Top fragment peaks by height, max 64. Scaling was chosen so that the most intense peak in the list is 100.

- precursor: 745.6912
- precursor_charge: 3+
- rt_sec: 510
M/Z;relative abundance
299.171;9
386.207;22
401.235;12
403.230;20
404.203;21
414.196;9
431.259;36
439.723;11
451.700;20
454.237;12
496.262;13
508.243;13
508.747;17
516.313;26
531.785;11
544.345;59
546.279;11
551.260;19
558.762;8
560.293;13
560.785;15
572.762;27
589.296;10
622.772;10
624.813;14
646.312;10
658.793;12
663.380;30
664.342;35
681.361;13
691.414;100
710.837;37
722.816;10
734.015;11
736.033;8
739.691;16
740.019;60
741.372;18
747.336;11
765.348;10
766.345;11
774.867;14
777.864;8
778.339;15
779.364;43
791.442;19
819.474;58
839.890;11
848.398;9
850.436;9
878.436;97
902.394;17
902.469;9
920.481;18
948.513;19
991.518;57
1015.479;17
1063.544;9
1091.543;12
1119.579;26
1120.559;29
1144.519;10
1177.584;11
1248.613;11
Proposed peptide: LGEHNIDVLEGNEQFINAAK plus an aluminium ion in place of three protons (+23.958 Da), site not determined 90%
From protein: Trypsin (P00761)
Protein positions: 58-77
Precursor neutral mass: 2234.052 Da
Fragment assignments: 403.230 (y4); 516.313 (y5); 663.380 (y6); 791.442 (y7); 920.481 (y8); 1091.543 (y10); 546.279 (y10++); 622.772 (y11++); 551.260 (b5); 664.342 (b6); 779.364 (b7); 878.436 (b8); 439.723 (b8++); 991.518 (b9); 496.262 (b9++); 1144.519 (b10); 572.762 (b10++); 722.816 (b13++); 386.207 (y4-NH3); 902.469 (y8-H2O); 777.864 (y14-NH3++); 778.339 (b14-NH3++); 850.436 (a8); 739.691 (p-H2O+++); 740.019 (p-NH3+++); 299.171 (internal-INA)

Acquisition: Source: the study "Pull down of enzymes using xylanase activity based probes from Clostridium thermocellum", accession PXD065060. organism=Acetivibrio thermocellus DSM 2360. Sample conditions: strain: DSM 2360; material: secretome; medium: MTC medium with cellobiose. The protein sample was treated with trypsin for digestion. MS instrument: timsTOF HT.